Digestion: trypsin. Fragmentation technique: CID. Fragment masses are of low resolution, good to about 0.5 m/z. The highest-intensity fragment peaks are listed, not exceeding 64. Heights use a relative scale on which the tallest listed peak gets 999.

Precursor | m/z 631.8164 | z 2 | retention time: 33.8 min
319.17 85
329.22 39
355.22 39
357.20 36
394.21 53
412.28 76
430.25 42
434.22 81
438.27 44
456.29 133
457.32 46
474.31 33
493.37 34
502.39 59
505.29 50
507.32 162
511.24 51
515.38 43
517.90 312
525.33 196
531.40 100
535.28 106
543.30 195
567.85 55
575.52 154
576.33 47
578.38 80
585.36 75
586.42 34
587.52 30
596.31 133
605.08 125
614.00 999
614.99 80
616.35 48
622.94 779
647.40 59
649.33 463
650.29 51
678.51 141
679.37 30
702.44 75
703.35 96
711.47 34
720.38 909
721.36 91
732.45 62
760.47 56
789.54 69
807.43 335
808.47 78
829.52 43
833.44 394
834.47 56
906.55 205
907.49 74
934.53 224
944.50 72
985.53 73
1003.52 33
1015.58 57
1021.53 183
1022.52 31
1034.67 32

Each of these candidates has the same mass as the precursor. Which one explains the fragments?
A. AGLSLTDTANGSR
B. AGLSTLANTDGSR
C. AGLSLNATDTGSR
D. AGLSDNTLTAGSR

Final answer: B, AGLSTLANTDGSR. Number of matched b and y ions: 11 for A, 17 for B, 9 for C and 8 for D.

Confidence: good, 90%
Peak labels:
y3	319.17
b4	329.22
b5-18	412.28
b5	430.25
y4	434.22
y10^2	511.24
a6	515.38
b6-18	525.33
y5	535.28
b6	543.30
y11^2	567.85
y12^2 or b7-18	596.31
precursor-18^2	622.94
y6	649.33
y6 M+1	650.29
y7-18	702.44
y7-17	703.35
b8-17	711.47
y7	720.38
y7 M+1	721.36
b9	829.52
y8	833.44
y8 M+1	834.47
y9	934.53
b10	944.50
y10-18	1003.52
y10	1021.53
y10 M+1	1022.52